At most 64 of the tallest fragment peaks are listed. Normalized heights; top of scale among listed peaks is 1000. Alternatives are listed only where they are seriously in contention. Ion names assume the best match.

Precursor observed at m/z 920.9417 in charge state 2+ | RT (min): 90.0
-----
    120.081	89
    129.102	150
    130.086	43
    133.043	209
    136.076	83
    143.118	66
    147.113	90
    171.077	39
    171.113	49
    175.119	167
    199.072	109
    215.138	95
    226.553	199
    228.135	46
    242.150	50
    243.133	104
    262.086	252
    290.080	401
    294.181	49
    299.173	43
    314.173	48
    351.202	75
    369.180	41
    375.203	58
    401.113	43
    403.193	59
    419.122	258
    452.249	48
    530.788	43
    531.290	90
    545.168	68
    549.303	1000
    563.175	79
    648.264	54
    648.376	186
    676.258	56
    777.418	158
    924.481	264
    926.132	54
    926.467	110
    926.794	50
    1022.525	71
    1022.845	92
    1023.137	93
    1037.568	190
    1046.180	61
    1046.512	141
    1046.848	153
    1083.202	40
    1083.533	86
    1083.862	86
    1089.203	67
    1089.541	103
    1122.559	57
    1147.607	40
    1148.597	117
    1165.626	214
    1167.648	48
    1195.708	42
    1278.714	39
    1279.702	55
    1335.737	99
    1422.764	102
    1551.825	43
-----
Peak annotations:
immonium F	120.081
y1-18	129.102
y1-17	130.086
a1	133.043
int(GI-28)	143.118
y1	147.113
int(GI)	171.113
int(IQ)	242.150
a2	262.086
b2	290.080
y2	294.181
int(GIQ)	299.173
y3	351.202
b3-18	401.113
b3	419.122
y4	452.249
y5-18	531.290
b5-18	545.168
y5	549.303
b5	563.175
a6	648.264
y6	648.376
b6	676.258
y7	777.418
y8	924.481
y9	1037.568
y10-18	1147.607
y10-17	1148.597
y10	1165.626
y11	1278.714
y12	1335.737
y13	1422.764
Match: C[Carbamidomethyl]EESGIQLFEVPTGFK, probability 0.99
Modifications: carbamidomethylation on C1
Chemical formula: C82H125N19O27S
Explained intensity: 65%
Cleavages seen: 14 of 15
Protein match: Phosphomannomutase (Ferpe_0261, H9UA64)
Protein positions: 299-314
Peptide ends: one end was not made by the enzyme
Residues the ladder does not order: C1-E2

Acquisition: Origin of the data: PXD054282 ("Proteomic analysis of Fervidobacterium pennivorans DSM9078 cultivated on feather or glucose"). Organism of origin: Fervidobacterium pennivorans DSM 9078. Sample details: strain: DSM 9078; genome: CP003260. Proteins were subjected to digestion with trypsin. Instrument: Orbitrap Exploris 480.